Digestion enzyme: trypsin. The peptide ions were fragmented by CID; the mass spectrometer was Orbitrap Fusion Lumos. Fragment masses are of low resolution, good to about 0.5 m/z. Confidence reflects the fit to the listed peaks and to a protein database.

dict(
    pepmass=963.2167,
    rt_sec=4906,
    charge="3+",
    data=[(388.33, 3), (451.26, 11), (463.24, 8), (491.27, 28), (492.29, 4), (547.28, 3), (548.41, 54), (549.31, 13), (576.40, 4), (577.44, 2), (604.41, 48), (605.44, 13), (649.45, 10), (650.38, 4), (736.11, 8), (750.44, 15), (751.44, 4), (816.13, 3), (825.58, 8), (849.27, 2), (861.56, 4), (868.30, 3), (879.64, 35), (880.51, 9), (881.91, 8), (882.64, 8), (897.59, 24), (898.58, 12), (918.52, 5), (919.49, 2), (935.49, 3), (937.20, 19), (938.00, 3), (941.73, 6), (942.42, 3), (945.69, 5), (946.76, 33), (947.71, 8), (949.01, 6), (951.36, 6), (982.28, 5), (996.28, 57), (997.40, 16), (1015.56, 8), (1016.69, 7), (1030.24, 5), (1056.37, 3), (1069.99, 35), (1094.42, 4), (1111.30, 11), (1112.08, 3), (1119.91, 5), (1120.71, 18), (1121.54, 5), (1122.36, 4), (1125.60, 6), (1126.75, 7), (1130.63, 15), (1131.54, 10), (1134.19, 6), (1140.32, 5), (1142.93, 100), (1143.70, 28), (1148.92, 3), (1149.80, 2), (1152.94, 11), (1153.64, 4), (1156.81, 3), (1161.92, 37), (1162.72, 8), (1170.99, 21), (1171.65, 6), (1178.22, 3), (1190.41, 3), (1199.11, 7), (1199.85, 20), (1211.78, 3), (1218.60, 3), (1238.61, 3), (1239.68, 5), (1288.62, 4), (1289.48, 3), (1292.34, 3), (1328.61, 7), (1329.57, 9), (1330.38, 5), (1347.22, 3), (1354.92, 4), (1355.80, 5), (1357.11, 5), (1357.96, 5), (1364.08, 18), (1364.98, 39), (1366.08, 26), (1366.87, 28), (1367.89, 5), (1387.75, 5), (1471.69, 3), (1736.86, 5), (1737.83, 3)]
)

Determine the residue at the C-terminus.
Lysine, K.

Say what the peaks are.
451.26 -> y1, 548.41 -> y2, 649.45 -> y3, 750.44 -> y4, 897.59 -> y5, 1125.60 -> y7, 879.64 -> y10²⁺, 937.20 -> y11²⁺, 1030.24 -> y13²⁺, 1142.93 -> y16²⁺, 1199.11 -> y17²⁺, 491.27 -> b1, 604.41 -> b2, 1015.56 -> b7, 1130.63 -> b8, 825.58 -> b10²⁺, 946.76 -> b12²⁺, 996.28 -> b13²⁺, 1069.99 -> b14²⁺, 1170.99 -> b16²⁺, 1111.30 -> b15-H2O²⁺, 1161.92 -> b16-H2O²⁺, 463.24 -> a1, 576.40 -> a2, 492.29 -> b1+i, 549.31 -> y2+i, 605.44 -> b2+i, 650.38 -> y3+i, 751.44 -> y4+i, 898.58 -> y5+i, 1131.54 -> b8+i

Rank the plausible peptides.
[+304.2071]-WIPGAADDSK[+304.2071]LEVFTTPK[+304.2071] (confidence 0.99)

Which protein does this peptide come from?
Protein ELYS (AHCTF1, Q8WYP5), residues 1242 to 1259.

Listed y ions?
y1, y2, y3, y4, y5, y7, y10, y11, y13, y16 and y17.